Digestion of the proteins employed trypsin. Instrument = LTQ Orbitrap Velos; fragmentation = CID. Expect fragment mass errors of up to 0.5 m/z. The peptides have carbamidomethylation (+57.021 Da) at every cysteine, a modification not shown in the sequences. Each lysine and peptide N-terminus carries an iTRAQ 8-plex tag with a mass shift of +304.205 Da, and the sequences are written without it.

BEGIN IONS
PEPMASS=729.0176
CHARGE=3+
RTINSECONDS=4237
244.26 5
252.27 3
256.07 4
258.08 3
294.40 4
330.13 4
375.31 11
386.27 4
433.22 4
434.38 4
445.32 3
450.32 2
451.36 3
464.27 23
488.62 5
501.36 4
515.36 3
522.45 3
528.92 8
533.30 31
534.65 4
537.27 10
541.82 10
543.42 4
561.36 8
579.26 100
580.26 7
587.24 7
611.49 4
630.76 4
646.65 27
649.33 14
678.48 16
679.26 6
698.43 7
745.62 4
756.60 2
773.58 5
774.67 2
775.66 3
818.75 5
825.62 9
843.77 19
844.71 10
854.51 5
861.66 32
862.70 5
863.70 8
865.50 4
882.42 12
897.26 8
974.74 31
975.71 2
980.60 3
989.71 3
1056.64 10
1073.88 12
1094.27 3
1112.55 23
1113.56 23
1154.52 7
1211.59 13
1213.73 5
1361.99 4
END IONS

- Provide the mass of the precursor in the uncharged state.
  It comes to 2184.031 Da, via (m/z − 1.00728) × 3.

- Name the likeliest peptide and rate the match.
  EVLQSLVDDGM[Oxidation]VDCER (0.99)

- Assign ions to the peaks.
  464.27 y3, 515.36 b2-18, 533.30 b2, 561.36 y4-18, 579.26 y4, 580.26 y4 iso1, 646.65 b3, 678.48 y5, 745.62 b11-18^2, 756.60 b4-18, 825.62 y6, 843.77 b5-18, 844.71 b5-18 iso1, 861.66 b5 or b13^2, 865.50 y7-17, 882.42 y7, 974.74 b6, 975.71 b6 iso1, 1056.64 b7-17, 1073.88 b7, 1112.55 y9, 1211.59 y10

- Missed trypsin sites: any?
  None present.

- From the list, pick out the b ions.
  b2, b3, b6 and b7.

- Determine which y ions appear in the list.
  y3, y4, y5, y6, y7, y9 and y10.

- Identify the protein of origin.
  Meiotic nuclear division protein 1 homolog (Mnd1, F1LWN6, Rattus norvegicus), residues 49 to 64.